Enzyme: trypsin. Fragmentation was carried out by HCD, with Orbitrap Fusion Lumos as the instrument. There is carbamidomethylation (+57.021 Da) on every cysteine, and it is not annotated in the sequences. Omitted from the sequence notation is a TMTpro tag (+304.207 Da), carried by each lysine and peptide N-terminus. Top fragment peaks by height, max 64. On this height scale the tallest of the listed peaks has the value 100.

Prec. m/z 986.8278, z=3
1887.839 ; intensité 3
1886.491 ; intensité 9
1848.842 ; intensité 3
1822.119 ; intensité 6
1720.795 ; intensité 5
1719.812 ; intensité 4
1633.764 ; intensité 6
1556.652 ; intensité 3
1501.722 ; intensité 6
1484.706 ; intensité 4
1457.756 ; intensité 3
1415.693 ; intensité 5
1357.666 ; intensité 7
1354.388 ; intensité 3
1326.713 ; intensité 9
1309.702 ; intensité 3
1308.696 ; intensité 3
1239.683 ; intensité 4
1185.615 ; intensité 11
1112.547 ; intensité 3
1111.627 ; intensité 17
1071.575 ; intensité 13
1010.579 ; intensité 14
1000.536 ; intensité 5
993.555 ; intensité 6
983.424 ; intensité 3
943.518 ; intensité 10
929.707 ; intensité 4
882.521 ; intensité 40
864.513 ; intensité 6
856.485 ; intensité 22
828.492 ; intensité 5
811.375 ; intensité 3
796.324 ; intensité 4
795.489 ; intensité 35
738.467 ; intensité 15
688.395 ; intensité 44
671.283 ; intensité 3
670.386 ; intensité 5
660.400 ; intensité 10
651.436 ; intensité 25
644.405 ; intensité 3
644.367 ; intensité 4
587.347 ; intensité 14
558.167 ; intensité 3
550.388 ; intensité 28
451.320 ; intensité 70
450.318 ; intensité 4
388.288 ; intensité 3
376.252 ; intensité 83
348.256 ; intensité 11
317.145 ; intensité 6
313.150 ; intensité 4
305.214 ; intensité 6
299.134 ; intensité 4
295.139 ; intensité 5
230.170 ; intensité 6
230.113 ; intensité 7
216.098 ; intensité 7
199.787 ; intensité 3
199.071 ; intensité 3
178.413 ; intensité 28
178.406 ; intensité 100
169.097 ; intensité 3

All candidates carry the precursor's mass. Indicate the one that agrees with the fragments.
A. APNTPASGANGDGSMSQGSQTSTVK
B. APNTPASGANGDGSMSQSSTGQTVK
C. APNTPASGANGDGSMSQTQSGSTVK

(C)
b and y ions with a match: 19 for A, 18 for B and 21 for C.

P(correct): 99%
Ion assignments:
169.097,int. PA
216.098,int. NT
230.113,int. QT
295.139,int. PNT-H2O
299.134,int. SQT-H2O
305.214,whole tag
313.150,int. PNT
317.145,int. SQT
348.256,a1
376.252,b1
451.320,y1
550.388,y2
587.347,b3
651.436,y3
660.400,a4
670.386,b4-H2O
688.395,b4
738.467,y4
795.489,y5
828.492,a6
856.485,b6
864.513,y6-H2O
882.521,y6
943.518,b7
993.555,y7-NH3
1000.536,b8
1010.579,y7
1071.575,b9
1111.627,y8
1185.615,b10
1239.683,y9
1308.696,y10-H2O
1309.702,y10-NH3
1326.713,y10
1357.666,b12
1457.756,y11
1484.706,b14-NH3
1501.722,b14